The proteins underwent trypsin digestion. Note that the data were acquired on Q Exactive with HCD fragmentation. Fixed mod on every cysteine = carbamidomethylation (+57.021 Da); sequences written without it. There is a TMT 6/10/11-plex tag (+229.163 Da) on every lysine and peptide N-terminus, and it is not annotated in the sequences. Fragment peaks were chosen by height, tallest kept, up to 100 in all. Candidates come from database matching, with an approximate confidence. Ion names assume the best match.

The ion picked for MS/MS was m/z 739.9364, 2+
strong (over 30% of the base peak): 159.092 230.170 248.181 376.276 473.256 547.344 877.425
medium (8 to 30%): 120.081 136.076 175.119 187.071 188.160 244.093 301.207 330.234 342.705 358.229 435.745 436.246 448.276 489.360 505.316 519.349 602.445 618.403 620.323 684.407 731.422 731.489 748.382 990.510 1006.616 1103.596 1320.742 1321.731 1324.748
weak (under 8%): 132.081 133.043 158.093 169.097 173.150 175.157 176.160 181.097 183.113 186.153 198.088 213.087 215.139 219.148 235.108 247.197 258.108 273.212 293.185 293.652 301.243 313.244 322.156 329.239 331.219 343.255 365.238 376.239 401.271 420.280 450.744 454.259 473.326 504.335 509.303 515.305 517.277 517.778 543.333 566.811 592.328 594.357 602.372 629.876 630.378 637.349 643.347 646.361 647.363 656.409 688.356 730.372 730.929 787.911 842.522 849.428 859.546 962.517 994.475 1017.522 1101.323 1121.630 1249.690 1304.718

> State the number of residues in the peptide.
Its length is 8 residues.

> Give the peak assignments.
120.081 (Imm-F), 230.170 (cleaved tag), 330.234 (a1), 358.229 (b1), 376.276 (y1), 473.256 (b2), 489.360 (y2), 592.328 (a3), 602.445 (y3), 620.323 (b3), 730.372 (b4-H2O), 730.929 (prec-H2O++), 731.422 (prec-NH3++), 731.489 (y4), 748.382 (b4), 842.522 (y5-NH3), 849.428 (a5), 859.546 (y5), 877.425 (b5), 962.517 (a6), 990.510 (b6), 1006.616 (y6), 1103.596 (b7)

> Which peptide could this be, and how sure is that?
QDFQELIK [0.99]

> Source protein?
Vacuolar protein sorting-associated protein 33B (VPS33B, Q9H267), residues 358 to 365.

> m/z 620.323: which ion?
At m/z 620.323: b3, corresponding to the first 3 residues (QDF), charge 1+.

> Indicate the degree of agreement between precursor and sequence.
Since the calculated m/z is 739.9346, the error works out to +2.4 ppm.

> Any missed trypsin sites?
There are none.